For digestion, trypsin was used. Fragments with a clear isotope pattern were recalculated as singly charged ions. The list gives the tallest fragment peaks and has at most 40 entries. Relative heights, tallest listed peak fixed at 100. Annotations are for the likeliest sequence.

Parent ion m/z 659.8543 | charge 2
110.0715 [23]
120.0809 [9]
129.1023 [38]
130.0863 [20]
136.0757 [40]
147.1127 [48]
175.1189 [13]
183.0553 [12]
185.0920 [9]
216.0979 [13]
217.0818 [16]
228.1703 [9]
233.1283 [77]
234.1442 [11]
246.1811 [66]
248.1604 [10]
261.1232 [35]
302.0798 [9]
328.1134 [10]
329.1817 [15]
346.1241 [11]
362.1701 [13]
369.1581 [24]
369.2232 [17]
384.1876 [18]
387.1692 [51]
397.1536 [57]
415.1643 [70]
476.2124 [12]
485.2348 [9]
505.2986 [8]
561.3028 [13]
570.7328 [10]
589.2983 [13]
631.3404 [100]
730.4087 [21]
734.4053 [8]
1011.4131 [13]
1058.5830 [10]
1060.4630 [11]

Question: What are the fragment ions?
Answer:
147.1127  y1+
248.1604  y2+
631.3404  y6+
730.4087  y7+
1058.5830  y10+
261.1232  b2+
362.1701  b3+
476.2124  b4+
589.2983  b5+
129.1023  y1-H2O+
130.0863  y1-NH3+
233.1283  a2+
561.3028  a5+
185.0920  internal PS
216.0979  internal TN
329.1817  internal TNL
384.1876  internal PSAQ
485.2348  internal PSAQT
136.0757  imm Y

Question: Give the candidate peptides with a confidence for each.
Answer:
1) PYTNLVPSAQTK, probability 0.99

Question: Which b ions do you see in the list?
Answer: b2, b3, b4 and b5.

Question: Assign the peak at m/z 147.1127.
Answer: m/z: 147.1127 | Ion: y1+ | Description: the last residue (K), charge 1+

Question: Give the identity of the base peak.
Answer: m/z 631.3404 is identified as y6+, representing the last 6 residues (PSAQTK), charge 1+.

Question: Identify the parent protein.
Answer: Dihydropyrimidine dehydrogenase [NADP(+)] (LOC118264031, A0A9R0EA36, Spodoptera frugiperda), residues 25 to 36 (shared; other genes: 1).